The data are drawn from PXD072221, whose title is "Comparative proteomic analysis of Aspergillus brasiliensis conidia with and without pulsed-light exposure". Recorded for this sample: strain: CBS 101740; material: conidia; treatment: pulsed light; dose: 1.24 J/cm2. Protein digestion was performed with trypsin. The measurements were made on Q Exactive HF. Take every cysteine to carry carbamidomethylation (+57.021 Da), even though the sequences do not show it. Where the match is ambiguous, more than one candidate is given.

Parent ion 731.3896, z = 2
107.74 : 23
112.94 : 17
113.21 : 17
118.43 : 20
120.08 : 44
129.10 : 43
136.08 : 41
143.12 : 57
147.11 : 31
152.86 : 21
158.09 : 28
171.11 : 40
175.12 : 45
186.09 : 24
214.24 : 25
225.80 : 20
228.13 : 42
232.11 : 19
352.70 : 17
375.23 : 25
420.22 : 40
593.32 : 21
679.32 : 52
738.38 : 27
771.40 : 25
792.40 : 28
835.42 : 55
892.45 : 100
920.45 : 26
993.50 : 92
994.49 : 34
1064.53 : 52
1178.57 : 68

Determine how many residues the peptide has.
The peptide has 14 residues.

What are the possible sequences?
GIINATGPFTDSIR
Probability correct: 99%

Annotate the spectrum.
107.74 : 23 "?"
112.94 : 17 "?"
113.21 : 17 "?"
118.43 : 20 "?"
120.08 : 44 "imm. F"
129.10 : 43 "?"
136.08 : 41 "?"
143.12 : 57 "a2"
147.11 : 31 "?"
152.86 : 21 "?"
158.09 : 28 "y1-NH3"
171.11 : 40 "b2"
175.12 : 45 "y1"
186.09 : 24 "internal-NA"
214.24 : 25 "?"
225.80 : 20 "?"
228.13 : 42 "internal-IN"
232.11 : 19 "?"
352.70 : 17 "?"
375.23 : 25 "y3"
420.22 : 40 "?"
593.32 : 21 "?"
679.32 : 52 "?"
738.38 : 27 "y6"
771.40 : 25 "?"
792.40 : 28 "?"
835.42 : 55 "y7"
892.45 : 100 "y8"
920.45 : 26 "?"
993.50 : 92 "y9"
994.49 : 34 "?"
1064.53 : 52 "y10"
1178.57 : 68 "y11"

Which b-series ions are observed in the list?
b2.

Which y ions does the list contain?
y1, y3, y6, y7, y8, y9, y10 and y11.

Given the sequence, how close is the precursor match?
With a calculated m/z of 731.3884, the error comes to +1.6 ppm.